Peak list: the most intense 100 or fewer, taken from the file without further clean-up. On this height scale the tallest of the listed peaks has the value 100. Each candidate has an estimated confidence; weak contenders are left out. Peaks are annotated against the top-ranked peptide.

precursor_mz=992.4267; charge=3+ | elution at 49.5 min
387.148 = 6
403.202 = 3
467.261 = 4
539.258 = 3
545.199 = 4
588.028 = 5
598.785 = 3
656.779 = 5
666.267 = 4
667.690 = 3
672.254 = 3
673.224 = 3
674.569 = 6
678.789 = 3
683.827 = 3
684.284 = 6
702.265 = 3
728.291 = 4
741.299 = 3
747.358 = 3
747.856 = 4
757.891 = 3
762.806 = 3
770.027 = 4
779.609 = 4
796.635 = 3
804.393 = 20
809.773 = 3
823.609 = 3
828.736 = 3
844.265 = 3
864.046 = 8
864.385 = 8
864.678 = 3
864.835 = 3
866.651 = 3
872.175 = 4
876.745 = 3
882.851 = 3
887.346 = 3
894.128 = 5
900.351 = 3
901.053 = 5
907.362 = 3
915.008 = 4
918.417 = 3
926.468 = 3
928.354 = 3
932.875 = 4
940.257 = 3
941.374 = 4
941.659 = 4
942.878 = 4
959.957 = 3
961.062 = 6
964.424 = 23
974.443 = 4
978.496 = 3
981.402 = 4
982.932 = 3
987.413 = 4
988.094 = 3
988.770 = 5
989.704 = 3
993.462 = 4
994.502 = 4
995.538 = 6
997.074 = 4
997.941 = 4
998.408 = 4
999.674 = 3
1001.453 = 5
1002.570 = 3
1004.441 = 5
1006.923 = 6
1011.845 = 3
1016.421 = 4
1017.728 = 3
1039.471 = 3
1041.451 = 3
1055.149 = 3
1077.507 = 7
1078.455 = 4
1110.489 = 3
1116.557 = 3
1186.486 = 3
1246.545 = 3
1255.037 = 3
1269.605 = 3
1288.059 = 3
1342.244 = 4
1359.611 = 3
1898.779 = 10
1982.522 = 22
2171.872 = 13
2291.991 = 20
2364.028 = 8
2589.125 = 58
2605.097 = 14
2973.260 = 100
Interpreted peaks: 387.148 (b3), 539.258 (y9 2+), 666.267 (b6-H2O), 684.284 (b6), 741.299 (b7), 804.393 (y7), 900.351 (b17 2+), 941.374 (b18-NH3 2+), 964.424 (y8), 1077.507 (y9), 1246.545 (y23 2+), 1898.779 (b18), 2171.872 (b20), 2291.991 (y21), 2589.125 (y24)
Candidates:
  EEQPEAGGC[+57.0215]THASEQMGVLC[+57.0215]PTGC[+57.0215]ELK (90%)
Mods: carbamidomethylation on C9, carbamidomethylation on C20 and carbamidomethylation on C24
Elemental formula: C119H191N35O46S4
Error: +0.6 ppm
Explained intensity: 29%
Cleavages seen: 8 of 26
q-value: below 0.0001
Neutral mass: 2974.258 Da

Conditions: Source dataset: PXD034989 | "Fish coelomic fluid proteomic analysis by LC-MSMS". Digestion was done with trypsin. Which instrument? timsTOF Pro.